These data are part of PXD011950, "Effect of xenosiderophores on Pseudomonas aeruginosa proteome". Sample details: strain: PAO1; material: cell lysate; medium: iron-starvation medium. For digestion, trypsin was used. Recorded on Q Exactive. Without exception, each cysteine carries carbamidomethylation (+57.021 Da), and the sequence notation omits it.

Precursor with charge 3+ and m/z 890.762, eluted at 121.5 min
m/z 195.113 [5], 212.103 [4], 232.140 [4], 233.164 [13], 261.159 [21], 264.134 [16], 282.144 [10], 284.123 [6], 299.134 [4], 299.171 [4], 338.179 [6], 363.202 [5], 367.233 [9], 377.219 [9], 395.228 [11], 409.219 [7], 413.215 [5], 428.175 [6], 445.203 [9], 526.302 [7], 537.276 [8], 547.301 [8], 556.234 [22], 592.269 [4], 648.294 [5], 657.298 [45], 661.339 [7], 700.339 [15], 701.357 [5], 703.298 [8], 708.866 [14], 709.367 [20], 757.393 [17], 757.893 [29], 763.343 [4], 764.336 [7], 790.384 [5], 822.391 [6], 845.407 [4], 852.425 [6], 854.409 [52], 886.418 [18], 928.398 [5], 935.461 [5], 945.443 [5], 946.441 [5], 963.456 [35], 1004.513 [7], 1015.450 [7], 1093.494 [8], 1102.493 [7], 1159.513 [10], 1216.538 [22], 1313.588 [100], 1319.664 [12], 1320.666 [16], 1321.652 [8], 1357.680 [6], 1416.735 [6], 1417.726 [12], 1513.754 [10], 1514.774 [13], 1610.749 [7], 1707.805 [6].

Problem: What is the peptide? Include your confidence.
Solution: IFFPDASGQPPSLPGGSEWYQAYR
Certainty: 0.99

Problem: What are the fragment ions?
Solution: 1313.59 -> y11, 854.41 -> y15++, 657.30 -> y11++, 963.46 -> b9, 556.23 -> PDASGQ internal, 1216.54 -> y10, 261.16 -> b2, 886.42 -> y6, 264.13 -> PPS-H2O internal, 700.34 -> y5, 233.16 -> a2, 395.23 -> PPSL internal, 1159.51 -> y9, 282.14 -> PPS internal, 537.28 -> y4, 409.22 -> y3, 1102.49 -> y8, 1610.75 -> y14, 284.12 -> PDA internal, 1707.81 -> y15, 428.18 -> PDASG internal, 1357.68 -> b13, 338.18 -> y2, 195.11 -> PP internal, 946.44 -> b9-H2O isotope, 945.44 -> b9-H2O, 935.46 -> a9, 648.29 -> y11-H2O++, 212.10 -> PGG internal, 299.13 -> PGGS internal, 845.41 -> y15-H2O++
Probable co-eluting peptide: AVQNILTNSITPPPAFLTENPQFR (3+, m/z 890.14): 299.17 -> b3, 413.22 -> b4, 547.30 -> y4, 661.34 -> y5, 790.38 -> y6, 1004.51 -> y8, 1319.66 -> y11